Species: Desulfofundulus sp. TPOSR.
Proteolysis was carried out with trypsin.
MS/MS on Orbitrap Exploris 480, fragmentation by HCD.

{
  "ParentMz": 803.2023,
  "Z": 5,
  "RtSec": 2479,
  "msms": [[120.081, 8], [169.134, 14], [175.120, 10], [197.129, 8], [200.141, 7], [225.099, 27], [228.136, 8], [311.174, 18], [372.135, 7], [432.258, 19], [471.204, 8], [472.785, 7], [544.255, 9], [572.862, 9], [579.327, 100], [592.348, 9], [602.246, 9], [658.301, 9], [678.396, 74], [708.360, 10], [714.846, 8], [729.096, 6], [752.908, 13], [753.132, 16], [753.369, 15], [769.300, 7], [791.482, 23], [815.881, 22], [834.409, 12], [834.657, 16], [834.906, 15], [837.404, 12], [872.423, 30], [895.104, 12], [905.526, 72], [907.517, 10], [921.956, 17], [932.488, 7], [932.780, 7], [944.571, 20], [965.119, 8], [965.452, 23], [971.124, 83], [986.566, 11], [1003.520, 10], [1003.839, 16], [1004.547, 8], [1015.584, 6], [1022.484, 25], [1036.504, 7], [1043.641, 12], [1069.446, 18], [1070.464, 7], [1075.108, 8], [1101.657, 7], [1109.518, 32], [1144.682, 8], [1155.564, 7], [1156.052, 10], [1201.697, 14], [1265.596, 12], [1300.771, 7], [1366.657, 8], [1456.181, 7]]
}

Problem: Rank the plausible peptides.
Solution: SHM(ox)VMPHGIHATISDLVTQAHVGMDNDPVNLVFSAVR, confident

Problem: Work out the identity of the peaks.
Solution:
120.081	imm(F)
169.134	int PV-CO
175.120	y1
197.129	int PV
200.141	int NL-CO
225.099	b2
228.136	int NL
311.174	int PVN
372.135	b3
432.258	y4
471.204	b4
544.255	b15^3
579.327	y5
602.246	b5
658.301	b12^2
678.396	y6
714.846	b13^2
791.482	y7
815.881	b15^2
872.423	b16^2
905.526	y8
921.956	b17^2
932.780	b26^3
971.124	b27^3
1036.504	b19^2
1101.657	y10
1456.181	b27^2